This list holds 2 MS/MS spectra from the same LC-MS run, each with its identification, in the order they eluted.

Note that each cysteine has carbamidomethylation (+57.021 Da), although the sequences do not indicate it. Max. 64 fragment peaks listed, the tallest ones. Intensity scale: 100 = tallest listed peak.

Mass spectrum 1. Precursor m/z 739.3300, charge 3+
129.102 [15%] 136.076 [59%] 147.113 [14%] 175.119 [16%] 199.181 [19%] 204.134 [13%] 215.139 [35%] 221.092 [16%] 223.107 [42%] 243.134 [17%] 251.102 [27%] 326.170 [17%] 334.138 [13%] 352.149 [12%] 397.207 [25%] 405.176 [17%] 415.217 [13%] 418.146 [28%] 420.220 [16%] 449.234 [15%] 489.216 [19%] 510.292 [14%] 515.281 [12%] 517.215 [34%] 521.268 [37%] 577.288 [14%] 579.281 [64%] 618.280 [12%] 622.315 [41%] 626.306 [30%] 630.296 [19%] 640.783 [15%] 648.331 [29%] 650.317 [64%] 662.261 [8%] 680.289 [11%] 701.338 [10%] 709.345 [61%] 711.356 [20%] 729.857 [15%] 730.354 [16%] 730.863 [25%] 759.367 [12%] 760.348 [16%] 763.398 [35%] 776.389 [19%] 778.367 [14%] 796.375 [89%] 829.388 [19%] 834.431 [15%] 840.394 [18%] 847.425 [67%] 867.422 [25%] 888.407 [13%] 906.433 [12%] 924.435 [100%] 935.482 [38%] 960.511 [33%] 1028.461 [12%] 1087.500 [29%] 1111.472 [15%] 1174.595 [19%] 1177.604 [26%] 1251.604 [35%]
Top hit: SYTAQEYGAGTYGASSTTSTGR
Confidence in the match: 99%
Chemical formula: C92H138N26O38 | Precursor mass error: +0.7 ppm | Precursor neutral mass: 2214.968 Da
Peaks accounted for:
129.102 [15%][none] 136.076 [59%][imm. Y] 147.113 [14%][none] 175.119 [16%][y_1] 199.181 [19%][none] 204.134 [13%][none] 215.139 [35%][none] 221.092 [16%][int YG] 223.107 [42%][a_2] 243.134 [17%][none] 251.102 [27%][b_2] 326.170 [17%][none] 334.138 [13%][b_3-18] 352.149 [12%][b_3] 397.207 [25%][none] 405.176 [17%][b_4-18] 415.217 [13%][none] 418.146 [28%][none] 420.220 [16%][y_4] 449.234 [15%][none] 489.216 [19%][none] 510.292 [14%][none] 515.281 [12%][none] 517.215 [34%][none] 521.268 [37%][y_5] 577.288 [14%][none] 579.281 [64%][none] 618.280 [12%][none] 622.315 [41%][y_6] 626.306 [30%][none] 630.296 [19%][none] 640.783 [15%][none] 648.331 [29%][none] 650.317 [64%][none] 662.261 [8%][none] 680.289 [11%][b_6] 701.338 [10%][none] 709.345 [61%][y_7] 711.356 [20%][none] 729.857 [15%][none] 730.354 [16%][none] 730.863 [25%][none] 759.367 [12%][none] 760.348 [16%][none] 763.398 [35%][none] 776.389 [19%][none] 778.367 [14%][y_8-18] 796.375 [89%][y_8] 829.388 [19%][none] 834.431 [15%][none] 840.394 [18%][none] 847.425 [67%][none] 867.422 [25%][y_9] 888.407 [13%][none] 906.433 [12%][y_10-18] 924.435 [100%][y_10] 935.482 [38%][none] 960.511 [33%][none] 1028.461 [12%][none] 1087.500 [29%][y_11] 1111.472 [15%][b_11-18] 1174.595 [19%][none] 1177.604 [26%][none] 1251.604 [35%][none]

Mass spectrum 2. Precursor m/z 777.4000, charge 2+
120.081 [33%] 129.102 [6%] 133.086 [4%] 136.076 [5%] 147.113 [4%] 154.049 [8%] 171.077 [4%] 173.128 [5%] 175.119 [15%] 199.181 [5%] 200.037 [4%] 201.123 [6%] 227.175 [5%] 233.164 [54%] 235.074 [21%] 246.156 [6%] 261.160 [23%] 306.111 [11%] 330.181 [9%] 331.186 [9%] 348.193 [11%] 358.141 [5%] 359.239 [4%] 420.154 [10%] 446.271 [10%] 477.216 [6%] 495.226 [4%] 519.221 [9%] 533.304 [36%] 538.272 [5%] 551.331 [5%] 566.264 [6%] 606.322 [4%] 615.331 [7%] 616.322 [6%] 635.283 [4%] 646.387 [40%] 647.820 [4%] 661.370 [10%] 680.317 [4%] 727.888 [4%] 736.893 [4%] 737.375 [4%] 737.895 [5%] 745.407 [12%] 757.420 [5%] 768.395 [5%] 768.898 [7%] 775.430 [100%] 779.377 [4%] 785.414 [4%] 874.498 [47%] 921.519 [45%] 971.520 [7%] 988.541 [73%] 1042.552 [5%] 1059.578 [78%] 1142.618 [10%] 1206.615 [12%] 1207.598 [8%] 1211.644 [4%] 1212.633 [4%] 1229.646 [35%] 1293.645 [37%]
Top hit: FLSM[Oxidation]ANVELSSLAR
Confidence in the match: 99%
Chemical formula: C67H112N18O22S | Precursor mass error: -4.2 ppm | Precursor neutral mass: 1552.785 Da
Peaks accounted for:
120.081 [33%][imm. F] 129.102 [6%][none] 133.086 [4%][none] 136.076 [5%][none] 147.113 [4%][none] 154.049 [8%][none] 171.077 [4%][none] 173.128 [5%][int LS-28] 175.119 [15%][y_1] 199.181 [5%][none] 200.037 [4%][none] 201.123 [6%][int LS] 227.175 [5%][none] 233.164 [54%][a_2] 235.074 [21%][int SM[Oxidation]] 246.156 [6%][y_2] 261.160 [23%][b_2] 306.111 [11%][int SM[Oxidation]A] 330.181 [9%][b_3-18] 331.186 [9%][none] 348.193 [11%][b_3] 358.141 [5%][none] 359.239 [4%][y_3] 420.154 [10%][int SM[Oxidation]AN] 446.271 [10%][y_4] 477.216 [6%][b_4-18] 495.226 [4%][b_4] 519.221 [9%][none] 533.304 [36%][y_5] 538.272 [5%][a_5] 551.331 [5%][none] 566.264 [6%][b_5] 606.322 [4%][none] 615.331 [7%][none] 616.322 [6%][none] 635.283 [4%][none] 646.387 [40%][y_6] 647.820 [4%][none] 661.370 [10%][none] 680.317 [4%][none] 727.888 [4%][none] 736.893 [4%][none] 737.375 [4%][none] 737.895 [5%][none] 745.407 [12%][parent-64(2+)] 757.420 [5%][y_7-18] 768.395 [5%][parent-18(2+)] 768.898 [7%][parent-18(2+)+i] 775.430 [100%][y_7] 779.377 [4%][b_7] 785.414 [4%][none] 874.498 [47%][y_8] 921.519 [45%][none] 971.520 [7%][y_9-17] 988.541 [73%][y_9] 1042.552 [5%][y_10-17] 1059.578 [78%][y_10] 1142.618 [10%][y_11-64] 1206.615 [12%][y_11] 1207.598 [8%][none] 1211.644 [4%][none] 1212.633 [4%][none] 1229.646 [35%][y_12-64] 1293.645 [37%][y_12]

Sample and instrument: Species sampled: Homo sapiens. The sample: run type: fraction series; strain: HEK293; material: cells; fraction: 10. The method of fragmentation was HCD.